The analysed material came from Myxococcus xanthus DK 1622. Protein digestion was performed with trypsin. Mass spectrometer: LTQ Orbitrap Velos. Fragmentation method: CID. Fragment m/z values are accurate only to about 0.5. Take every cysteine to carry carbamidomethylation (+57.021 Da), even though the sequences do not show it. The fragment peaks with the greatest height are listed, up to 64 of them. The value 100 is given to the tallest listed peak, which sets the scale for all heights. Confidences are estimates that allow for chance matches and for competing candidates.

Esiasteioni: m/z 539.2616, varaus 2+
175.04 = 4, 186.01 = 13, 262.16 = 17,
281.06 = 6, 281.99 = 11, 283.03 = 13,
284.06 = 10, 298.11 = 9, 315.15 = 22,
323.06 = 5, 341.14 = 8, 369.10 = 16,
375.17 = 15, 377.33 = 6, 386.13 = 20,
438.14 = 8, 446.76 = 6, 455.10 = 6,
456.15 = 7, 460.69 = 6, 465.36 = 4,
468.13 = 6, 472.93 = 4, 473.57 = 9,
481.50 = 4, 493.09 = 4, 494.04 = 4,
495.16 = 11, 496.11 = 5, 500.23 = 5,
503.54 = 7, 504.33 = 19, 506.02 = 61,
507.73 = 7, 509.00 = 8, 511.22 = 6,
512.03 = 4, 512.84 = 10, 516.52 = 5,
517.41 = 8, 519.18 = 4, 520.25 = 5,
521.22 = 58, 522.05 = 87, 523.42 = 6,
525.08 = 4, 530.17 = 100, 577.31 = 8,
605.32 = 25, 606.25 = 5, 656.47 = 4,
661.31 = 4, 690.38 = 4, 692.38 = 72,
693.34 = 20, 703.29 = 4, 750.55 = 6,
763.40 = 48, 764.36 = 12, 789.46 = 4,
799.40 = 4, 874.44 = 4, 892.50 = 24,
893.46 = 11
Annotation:
  175.04 y1
  186.01 b2
  262.16 y2
  298.11 b3-NH3
  315.15 b3
  369.10 b4-NH3
  375.17 y3
  386.13 b4
  446.76 y8++
  456.15 b5-NH3
  504.33 y4
  530.17 p-H2O++
  605.32 y5
  606.25 y5 iso1
  692.38 y6
  693.34 y6 iso1
  703.29 b7
  763.40 y7
  764.36 y7 iso1
  799.40 b8-NH3
  874.44 y8-H2O
  892.50 y8
  893.46 y8 iso1
Likeliest peptide: ANEASTELSR 0.99
Chemical formula: C42H72N14O19; Monoisotopic mass: 1076.5098 Da; Error: -1.1 ppm; Backbone bonds with an ion: 8 of 9; Organism: Myxococcus xanthus